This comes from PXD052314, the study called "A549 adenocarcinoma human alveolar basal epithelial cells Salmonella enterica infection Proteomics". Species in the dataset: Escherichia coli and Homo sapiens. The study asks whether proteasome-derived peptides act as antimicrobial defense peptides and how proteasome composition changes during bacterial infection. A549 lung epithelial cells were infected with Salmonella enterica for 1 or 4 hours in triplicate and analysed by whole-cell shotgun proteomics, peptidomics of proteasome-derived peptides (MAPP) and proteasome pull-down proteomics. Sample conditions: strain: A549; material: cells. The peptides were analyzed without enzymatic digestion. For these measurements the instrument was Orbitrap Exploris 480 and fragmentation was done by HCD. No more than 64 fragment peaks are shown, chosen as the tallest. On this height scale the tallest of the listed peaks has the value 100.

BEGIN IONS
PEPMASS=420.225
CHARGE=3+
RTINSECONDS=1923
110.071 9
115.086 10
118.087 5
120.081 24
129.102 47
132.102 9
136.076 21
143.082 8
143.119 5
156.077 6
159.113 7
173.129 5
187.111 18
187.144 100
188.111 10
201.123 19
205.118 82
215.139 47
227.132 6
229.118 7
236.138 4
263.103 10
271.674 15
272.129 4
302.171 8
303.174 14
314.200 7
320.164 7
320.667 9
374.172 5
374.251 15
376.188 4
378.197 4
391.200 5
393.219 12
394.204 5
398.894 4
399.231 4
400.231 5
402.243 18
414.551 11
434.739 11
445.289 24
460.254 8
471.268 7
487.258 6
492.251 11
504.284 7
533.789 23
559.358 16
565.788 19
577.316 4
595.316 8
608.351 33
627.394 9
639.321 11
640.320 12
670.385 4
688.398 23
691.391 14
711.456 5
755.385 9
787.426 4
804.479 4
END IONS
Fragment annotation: 120.081 imm(F); 136.076 imm(Y); 374.172 b3-NH3; 374.251 y3; 376.188 int FDL; 378.197 y6^2; 391.200 b3; 398.894 precursor-CH4SO^3; 399.231 precursor-CH4SO^3 13C; 414.551 precursor-NH3^3; 434.739 y7^2; 445.289 y4; 460.254 y8-CH4SO^2; 487.258 b4-NH3; 492.251 y8^2; 504.284 b4; 533.789 y9-CH4SO^2; 565.788 y9^2; 608.351 y5; 691.391 y6-CH4SO; 755.385 y6; 804.479 y7-CH4SO
Proposed sequence: KFDLM(+15.99)YAKRA
ID confidence: 99%
Modifications: oxidation on M5; Backbone bonds with an ion: 7 of 9; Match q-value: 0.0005; Residues the ladder does not order: K8-A10